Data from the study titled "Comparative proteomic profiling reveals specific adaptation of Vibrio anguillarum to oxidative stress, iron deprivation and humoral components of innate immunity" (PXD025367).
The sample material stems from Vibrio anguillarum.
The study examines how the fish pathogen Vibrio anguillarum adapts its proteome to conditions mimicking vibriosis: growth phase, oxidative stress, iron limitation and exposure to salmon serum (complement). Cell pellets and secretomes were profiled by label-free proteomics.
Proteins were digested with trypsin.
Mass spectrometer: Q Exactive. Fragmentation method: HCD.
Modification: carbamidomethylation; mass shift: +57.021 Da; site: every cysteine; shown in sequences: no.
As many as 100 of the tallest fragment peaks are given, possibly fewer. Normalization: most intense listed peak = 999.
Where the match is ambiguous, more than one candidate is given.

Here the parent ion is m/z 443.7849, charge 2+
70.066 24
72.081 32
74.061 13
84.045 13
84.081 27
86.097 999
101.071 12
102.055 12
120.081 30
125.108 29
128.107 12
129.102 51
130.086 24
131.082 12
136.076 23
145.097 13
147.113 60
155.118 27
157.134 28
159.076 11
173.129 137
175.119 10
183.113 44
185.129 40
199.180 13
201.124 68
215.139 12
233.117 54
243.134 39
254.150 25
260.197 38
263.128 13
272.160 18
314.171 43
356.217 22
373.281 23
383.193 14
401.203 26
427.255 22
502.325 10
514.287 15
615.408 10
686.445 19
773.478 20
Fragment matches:
y1: 147.113
y2: 260.197
y3: 373.281
y4: 502.325
y5: 615.408
y6: 686.445
y7: 773.478
b2: 201.124
b3: 272.160
b5: 514.287
y1-H2O: 129.102
y1-NH3: 130.086
b2-H2O: 183.113
b3-H2O: 254.150
a2: 173.129
internal-SA-CO: 131.082
internal-AL-CO: 157.134
internal-SA: 159.076
internal-AL: 185.129
internal-LE-CO: 215.139
internal-LE: 243.134
internal-ALE: 314.171
internal-LEL: 356.217
internal-SALE: 401.203
internal-ALEL: 427.255
immonium E-H2O: 84.045
immonium K-NH3: 84.081
immonium L/I: 86.097
immonium E: 102.055
Call: LSALELIK
Match confidence: 0.99
Also possible: none in contention
Modifications: none
Chemical formula: C41H75N9O12
Calculated mass: 885.5535 Da
Mass error: +1.9 ppm
Bond coverage: 7 of 7
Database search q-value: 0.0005
Residues whose order the peaks leave open: none